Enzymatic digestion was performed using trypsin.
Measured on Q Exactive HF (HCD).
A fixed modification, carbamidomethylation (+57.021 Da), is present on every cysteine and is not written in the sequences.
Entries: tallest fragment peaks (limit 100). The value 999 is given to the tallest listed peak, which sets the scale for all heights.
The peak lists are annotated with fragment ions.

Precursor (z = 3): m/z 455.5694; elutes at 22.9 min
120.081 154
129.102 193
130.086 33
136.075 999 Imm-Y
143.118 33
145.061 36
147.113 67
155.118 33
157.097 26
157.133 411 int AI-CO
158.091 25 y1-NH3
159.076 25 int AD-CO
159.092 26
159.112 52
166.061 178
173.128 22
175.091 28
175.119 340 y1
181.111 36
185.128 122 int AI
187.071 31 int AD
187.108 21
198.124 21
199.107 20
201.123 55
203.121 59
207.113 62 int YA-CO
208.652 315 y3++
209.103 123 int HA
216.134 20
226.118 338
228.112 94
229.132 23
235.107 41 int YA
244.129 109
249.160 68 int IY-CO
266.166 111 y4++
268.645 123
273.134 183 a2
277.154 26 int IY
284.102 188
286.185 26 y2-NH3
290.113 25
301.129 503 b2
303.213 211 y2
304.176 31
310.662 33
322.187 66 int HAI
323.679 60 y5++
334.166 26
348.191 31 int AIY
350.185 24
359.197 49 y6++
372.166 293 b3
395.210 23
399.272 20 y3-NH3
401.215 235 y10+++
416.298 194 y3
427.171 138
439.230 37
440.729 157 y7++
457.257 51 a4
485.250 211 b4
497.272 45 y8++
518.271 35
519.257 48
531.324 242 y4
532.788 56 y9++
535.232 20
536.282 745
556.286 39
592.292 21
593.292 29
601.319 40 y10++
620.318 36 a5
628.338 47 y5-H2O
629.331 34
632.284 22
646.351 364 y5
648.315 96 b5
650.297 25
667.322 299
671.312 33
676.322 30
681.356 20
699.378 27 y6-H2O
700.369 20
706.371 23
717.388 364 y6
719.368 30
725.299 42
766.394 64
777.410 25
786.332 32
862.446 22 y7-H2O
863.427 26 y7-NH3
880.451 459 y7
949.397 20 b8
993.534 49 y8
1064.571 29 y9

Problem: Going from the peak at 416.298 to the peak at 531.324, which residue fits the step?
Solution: With a residue mass of 115.027, aspartate (D) matches the gap of 115.026.

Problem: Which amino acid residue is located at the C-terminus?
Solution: Arginine, i.e. R.

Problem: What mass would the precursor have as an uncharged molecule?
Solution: 1363.686 Da, i.e. (m/z − 1.00728) × 3.

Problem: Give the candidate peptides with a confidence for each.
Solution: YHAIYADDLKR (99%)